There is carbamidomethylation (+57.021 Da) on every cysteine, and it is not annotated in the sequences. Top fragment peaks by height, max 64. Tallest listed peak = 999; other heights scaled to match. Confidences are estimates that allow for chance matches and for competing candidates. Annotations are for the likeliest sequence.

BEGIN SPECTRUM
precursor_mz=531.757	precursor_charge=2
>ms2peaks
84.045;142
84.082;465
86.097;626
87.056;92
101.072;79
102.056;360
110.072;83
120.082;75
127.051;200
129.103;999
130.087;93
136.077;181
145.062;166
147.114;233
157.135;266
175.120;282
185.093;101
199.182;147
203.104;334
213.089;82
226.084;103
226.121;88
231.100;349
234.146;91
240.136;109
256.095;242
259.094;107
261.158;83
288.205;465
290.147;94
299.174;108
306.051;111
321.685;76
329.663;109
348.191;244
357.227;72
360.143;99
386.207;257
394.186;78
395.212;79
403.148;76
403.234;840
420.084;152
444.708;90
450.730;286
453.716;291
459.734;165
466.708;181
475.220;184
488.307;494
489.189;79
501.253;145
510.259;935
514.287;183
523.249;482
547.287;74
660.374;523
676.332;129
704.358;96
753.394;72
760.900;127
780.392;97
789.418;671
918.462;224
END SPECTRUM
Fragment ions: nothing assigned
Peptide candidates: no peptide assigned

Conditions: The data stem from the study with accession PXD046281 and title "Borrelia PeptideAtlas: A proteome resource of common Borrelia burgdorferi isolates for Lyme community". Taxonomy: Borreliella burgdorferi. Cultured spirochetes; membrane proteins enriched by surface biotinylation, total proteome fractionated by high pH reversed-phase chromatography; tryptic digests analysed by LC-MS/MS (Q Exactive and other instruments). The sample: run type: fraction series; strain: B31-5A4; extract: total proteome, high pH reversed-phase fractionation; fraction: fraction 3.